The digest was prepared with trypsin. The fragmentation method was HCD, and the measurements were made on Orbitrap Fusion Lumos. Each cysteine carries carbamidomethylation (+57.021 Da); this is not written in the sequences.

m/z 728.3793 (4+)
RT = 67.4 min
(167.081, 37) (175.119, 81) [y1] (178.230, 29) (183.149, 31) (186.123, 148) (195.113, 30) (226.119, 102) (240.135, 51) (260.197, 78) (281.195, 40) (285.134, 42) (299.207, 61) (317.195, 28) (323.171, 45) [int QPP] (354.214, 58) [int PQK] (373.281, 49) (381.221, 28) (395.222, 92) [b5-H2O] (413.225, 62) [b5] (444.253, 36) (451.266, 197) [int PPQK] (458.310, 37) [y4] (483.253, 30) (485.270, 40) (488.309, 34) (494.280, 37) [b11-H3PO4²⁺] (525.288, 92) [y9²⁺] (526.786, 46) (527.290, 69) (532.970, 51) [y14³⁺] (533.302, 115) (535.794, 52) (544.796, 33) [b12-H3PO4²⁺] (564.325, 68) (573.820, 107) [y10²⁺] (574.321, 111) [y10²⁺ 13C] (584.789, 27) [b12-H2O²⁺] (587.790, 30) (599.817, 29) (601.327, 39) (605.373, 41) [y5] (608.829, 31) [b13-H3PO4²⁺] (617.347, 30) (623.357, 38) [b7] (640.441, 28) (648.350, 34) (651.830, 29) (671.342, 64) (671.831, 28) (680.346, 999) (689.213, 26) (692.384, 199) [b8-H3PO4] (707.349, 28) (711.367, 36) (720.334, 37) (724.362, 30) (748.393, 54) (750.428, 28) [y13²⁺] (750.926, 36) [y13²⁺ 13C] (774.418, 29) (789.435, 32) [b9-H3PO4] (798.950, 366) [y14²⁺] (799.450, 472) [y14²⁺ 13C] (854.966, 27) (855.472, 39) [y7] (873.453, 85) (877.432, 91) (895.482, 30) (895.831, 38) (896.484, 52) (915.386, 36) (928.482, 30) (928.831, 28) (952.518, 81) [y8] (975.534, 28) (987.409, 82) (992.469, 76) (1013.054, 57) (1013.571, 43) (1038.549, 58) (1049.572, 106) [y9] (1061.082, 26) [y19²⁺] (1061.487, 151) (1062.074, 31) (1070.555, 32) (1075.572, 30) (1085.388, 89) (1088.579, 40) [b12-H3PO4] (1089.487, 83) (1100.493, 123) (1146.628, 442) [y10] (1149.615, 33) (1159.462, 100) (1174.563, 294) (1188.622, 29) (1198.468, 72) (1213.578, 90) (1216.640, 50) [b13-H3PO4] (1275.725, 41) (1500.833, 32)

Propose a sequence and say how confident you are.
{"GAAGRPLS[+79.9663]PPTTQPPQKPPPSYFAIVR": 0.99}

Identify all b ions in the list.
b5 and b7.

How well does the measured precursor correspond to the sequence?
We calculate m/z 728.3811, so the error is -2.5 ppm.

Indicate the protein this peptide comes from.
Glutamate receptor ionotropic, NMDA 2D (Grin2d, Q03391), residues 981 to 1007.